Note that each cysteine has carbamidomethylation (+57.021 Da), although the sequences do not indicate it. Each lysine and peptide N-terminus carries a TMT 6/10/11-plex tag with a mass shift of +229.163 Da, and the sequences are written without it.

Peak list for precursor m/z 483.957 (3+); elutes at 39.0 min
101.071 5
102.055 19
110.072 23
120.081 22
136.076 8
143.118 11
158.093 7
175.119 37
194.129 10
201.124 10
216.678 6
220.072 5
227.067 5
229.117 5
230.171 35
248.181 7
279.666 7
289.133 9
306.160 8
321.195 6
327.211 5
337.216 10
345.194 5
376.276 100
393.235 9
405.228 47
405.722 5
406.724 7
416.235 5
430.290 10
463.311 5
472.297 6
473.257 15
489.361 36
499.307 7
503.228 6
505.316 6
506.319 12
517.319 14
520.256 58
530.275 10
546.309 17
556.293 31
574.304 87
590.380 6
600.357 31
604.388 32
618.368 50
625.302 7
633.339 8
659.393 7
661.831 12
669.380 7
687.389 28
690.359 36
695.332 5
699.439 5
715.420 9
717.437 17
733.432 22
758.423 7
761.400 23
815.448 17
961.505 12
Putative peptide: SLSTVEDLK
Conf.: 0.99
Matched intensity: 36%
Bond coverage: 7 of 8
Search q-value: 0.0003
Measured neutral mass: 1448.849 Da
Peaks accounted for: {"y1 +K": 376.276, "y2 +L": 489.361, "y3 +D": 604.388, "y4 +E": 733.432, "b2 +SL": 430.290, "b3 +S": 517.319, "b4 +T": 618.368, "b5 +V": 717.437, "b7 +ED": 961.505, "y4-H2O": 715.420, "b3-H2O": 499.307, "b4-H2O": 600.357, "imm. E": 102.055, "whole tag": 230.171}

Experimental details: Sample species: Rattus norvegicus. Experimental condition: material: adenohypophysis; multiplexed conditions: negative control and GnRH (gonadorelin) treated. Protein cleavage by trypsin. Fragment spectra were generated by HCD and measured on Q Exactive HF.